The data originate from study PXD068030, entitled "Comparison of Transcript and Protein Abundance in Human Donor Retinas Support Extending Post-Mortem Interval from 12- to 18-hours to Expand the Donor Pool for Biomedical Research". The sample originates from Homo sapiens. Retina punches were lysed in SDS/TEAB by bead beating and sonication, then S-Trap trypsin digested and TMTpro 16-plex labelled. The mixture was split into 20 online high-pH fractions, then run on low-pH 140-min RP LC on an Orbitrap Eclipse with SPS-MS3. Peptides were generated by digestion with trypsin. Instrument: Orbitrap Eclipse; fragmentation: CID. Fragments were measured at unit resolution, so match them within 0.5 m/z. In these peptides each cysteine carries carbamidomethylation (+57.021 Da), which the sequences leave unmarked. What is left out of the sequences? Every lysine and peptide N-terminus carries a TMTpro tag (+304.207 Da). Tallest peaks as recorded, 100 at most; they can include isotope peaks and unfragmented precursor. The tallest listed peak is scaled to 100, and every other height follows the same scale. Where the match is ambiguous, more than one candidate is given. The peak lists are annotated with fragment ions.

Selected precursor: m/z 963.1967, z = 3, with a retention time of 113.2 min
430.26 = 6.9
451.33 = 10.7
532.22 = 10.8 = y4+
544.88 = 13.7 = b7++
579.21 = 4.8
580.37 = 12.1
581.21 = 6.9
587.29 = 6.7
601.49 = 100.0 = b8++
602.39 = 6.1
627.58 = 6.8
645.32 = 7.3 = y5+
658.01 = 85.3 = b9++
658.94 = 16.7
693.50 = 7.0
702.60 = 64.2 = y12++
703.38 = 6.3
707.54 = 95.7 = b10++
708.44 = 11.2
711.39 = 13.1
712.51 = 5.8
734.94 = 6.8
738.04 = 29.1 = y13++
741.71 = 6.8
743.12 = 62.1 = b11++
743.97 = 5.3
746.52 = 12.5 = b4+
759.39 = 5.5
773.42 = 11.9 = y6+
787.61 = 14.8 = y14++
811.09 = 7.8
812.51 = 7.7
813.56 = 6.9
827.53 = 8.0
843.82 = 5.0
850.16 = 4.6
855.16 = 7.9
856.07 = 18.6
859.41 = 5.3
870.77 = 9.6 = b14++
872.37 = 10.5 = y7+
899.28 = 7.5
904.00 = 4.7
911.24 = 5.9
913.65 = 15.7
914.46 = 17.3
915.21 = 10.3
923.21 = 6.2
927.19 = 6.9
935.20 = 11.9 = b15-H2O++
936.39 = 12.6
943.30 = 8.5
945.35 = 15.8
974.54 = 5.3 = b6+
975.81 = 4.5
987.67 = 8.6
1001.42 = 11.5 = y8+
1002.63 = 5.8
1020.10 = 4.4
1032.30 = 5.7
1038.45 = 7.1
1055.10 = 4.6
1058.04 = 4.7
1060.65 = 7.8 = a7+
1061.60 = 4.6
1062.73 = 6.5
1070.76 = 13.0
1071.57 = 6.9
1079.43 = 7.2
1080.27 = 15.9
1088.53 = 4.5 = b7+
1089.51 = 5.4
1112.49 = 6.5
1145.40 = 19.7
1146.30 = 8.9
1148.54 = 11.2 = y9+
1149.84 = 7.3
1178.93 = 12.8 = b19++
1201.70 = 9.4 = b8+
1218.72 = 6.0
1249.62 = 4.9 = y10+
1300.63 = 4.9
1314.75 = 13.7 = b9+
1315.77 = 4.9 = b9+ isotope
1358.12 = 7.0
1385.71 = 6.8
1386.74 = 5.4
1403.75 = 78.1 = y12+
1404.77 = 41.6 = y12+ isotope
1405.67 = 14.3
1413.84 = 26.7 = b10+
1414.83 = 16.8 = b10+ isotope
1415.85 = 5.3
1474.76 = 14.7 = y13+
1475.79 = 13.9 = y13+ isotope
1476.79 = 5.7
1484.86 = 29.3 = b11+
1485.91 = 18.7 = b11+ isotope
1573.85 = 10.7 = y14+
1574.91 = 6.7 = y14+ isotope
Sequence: IN[+0.9840]NVIDNLIVAPGTFEVQIEEVR - medium, 70% / INN[+0.9840]VIDNLIVAPGTFEVQIEEVR - very low, 25%
The site of the modification is ambiguous.
Protein: Interleukin enhancer-binding factor 2 (ILF2, Q12905) | Protein's organism: Homo sapiens | Measured neutral mass: 2886.568 Da